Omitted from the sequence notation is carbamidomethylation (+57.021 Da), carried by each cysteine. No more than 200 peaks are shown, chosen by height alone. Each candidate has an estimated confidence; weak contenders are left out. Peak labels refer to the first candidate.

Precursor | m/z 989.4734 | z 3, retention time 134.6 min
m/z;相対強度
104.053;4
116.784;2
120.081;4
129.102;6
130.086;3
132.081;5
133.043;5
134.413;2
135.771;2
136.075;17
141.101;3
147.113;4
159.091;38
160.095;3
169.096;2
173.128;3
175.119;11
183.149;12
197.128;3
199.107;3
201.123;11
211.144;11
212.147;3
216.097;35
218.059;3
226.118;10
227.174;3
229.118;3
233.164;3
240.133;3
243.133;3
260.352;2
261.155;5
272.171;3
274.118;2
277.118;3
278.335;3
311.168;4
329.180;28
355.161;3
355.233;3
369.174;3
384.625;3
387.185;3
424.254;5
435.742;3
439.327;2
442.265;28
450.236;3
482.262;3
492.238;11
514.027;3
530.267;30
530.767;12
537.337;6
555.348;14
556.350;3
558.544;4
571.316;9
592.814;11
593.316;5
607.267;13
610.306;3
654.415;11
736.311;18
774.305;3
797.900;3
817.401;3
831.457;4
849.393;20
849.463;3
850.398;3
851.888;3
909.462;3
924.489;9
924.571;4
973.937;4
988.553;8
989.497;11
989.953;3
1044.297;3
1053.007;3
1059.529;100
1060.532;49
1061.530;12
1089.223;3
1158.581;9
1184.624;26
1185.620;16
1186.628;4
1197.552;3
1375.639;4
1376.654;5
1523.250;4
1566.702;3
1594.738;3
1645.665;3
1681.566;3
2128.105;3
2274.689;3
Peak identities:
175.119  y1 +R
492.238  y4 +SET
607.267  y5 +D
736.311  y6 +E
849.393  y7 +L
1059.529  y9 +PL
530.267  y9^2+
1375.639  y12 +GCV
216.097  b2 +SQ
329.180  b3 +L
442.265  b4 +L
555.348  b5 +L
654.415  b6 +V
311.168  b3-H2O
424.254  b4-H2O
537.337  b5-H2O
183.149  int PL-CO
197.128  int VP
211.144  int PL
218.059  int GC
227.174  int LL
243.133  int LE
355.233  int QLL
439.327  int LLLV
133.043  immonium C(cam)
136.075  immonium Y
212.147  int PL M+1
530.767  y9^2+ M+1
556.350  b5 M+1
850.398  y7 M+1
1060.532  y9 M+1
1061.530  y9 M+2
Ranked matches:
#1 SQLLLVNSTQDNN(+0.98)YGCVPLLEDSETR, 30%
#2 SQLLLVNSTQDN(+0.98)NYGCVPLLEDSETR, 30%
#3 SQLLLVN(+0.98)STQDNNYGCVPLLEDSETR, 25%
#4 SQLLLVNSTQ(+0.98)DNNYGCVPLLEDSETR, 15%
The site of the modification is ambiguous.
From protein: TRAF family member-associated NF-kappa-B activator (TANK, Q92844); Position in protein: 60-85; Protein's organism: Homo sapiens; Observed mass: 2965.398 Da

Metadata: The sample is from Homo sapiens. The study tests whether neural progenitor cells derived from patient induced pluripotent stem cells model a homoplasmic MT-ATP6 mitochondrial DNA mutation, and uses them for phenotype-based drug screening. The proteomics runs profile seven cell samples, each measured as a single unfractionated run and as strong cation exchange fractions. Conditions of this sample: method: strong cation exchange fractionation; extract: strong cation exchange peptide fraction; fraction: SCX fraction 3. Protein cleavage by trypsin. Note that fragmentation was by HCD.